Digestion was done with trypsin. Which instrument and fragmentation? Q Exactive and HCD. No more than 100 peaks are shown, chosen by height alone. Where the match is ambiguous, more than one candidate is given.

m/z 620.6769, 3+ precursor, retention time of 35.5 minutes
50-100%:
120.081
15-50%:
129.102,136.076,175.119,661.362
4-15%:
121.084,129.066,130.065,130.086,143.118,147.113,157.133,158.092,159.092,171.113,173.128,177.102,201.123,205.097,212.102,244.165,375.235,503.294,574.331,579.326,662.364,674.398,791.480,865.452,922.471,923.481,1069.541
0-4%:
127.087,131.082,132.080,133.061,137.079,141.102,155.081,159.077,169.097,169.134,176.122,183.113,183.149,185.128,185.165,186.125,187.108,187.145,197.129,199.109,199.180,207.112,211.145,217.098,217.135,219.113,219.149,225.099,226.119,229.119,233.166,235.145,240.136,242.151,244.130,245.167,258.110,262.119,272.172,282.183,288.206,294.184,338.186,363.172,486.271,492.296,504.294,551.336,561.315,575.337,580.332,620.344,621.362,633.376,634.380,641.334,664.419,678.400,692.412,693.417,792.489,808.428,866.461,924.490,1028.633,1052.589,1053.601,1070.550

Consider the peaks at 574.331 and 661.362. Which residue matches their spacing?
The gap is 87.031, which matches serine (S), residue mass 87.032.

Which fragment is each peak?
120.081	imm. F
121.084	imm. F M+1
129.066	internal GA
131.082	internal SA-CO
143.118	a2
157.133	internal AI-CO
158.092	y1-NH3
159.077	internal SA
171.113	b2
173.128	internal SI-CO
175.119	y1
176.122	y1 M+1
177.102	internal FG-CO
183.113	internal SI-H2O
185.128	internal AI
201.123	internal SI
205.097	internal FG
225.099	internal HS
242.151	b3
262.119	internal FGG
288.206	y2
375.235	y3
486.271	y4-NH3
492.296	b5
503.294	y4
504.294	y4 M+1
561.315	b6-H2O
574.331	y5
575.337	y5 M+1
579.326	b6
580.332	b6 M+1
661.362	y6
662.364	y6 M+1
664.419	a7
674.398	b7-H2O
692.412	b7
693.417	b7 M+1
791.480	b8
792.489	b8 M+1
808.428	y7
865.452	y8
866.461	y8 M+1
922.471	y9
923.481	y9 M+1
924.490	y9 M+2
1052.589	b11
1053.601	b11 M+1
1069.541	y10
1070.550	y10 M+1

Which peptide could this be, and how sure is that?
IGAIHSIVFGGFSAQSLR (prob. 99%)

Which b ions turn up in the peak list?
b2, b3, b5, b6, b7, b8 and b11.

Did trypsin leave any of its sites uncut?
No missed cleavages.